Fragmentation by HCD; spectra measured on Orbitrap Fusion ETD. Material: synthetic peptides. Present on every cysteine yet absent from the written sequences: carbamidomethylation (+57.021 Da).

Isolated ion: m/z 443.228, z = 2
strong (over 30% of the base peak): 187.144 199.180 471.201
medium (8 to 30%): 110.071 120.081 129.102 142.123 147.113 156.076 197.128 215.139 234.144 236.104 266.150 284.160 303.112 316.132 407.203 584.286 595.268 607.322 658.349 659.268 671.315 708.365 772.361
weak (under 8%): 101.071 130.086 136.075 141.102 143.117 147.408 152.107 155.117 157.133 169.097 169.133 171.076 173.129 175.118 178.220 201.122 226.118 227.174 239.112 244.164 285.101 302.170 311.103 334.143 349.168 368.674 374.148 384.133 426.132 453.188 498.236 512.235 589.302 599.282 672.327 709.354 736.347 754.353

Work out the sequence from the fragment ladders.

Precursor neutral mass is 884.441 Da (m/z 443.228, charge state 2+).

Stepping through the y ions from the C-terminus, beginning from water plus a proton (19.018):
y1 156.076: +137.058 = H
y2 303.112: +147.036 = M(+15.99)
y3 374.148: +71.036 = A
y4 471.201: +97.053 = P
y5 584.286: +113.085 = L/I
y6 671.315: +87.029 = S
y7 772.361: +101.046 = T
Difference between MH+ and the last y ion: 113.09 = L/I

b ions: N-terminus first, starting mass one proton (1.007):
b2 215.139: +214.132 = tentatively L/I + T, order unknown
b3 302.170: +87.031 = S

For the matched peptide, ITSLPAM[+15.9949]H, the calculated mass is 884.443 Da. These steps cannot tell L from I.

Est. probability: 0.99
Annotated peaks:
  110.071 imm(H)
  141.102 internal PA-CO
  156.076 y1
  169.097 internal PA
  173.129 internal SL-CO
  187.144 a2
  197.128 b2-H2O
  201.122 internal SL
  215.139 b2
  236.104 y4++
  239.112 y2-CH4SO
  284.160 b3-H2O
  285.101 y2-H2O
  302.170 b3
  303.112 y2
  316.132 internal PAM[+15.9949]
  374.148 y3
  407.203 y4-CH4SO
  453.188 y4-H2O
  471.201 y4
  584.286 y5
  607.322 y6-CH4SO
  671.315 y6
  672.327 y6 isotope
  708.365 y7-CH4SO
  754.353 y7-H2O
  772.361 y7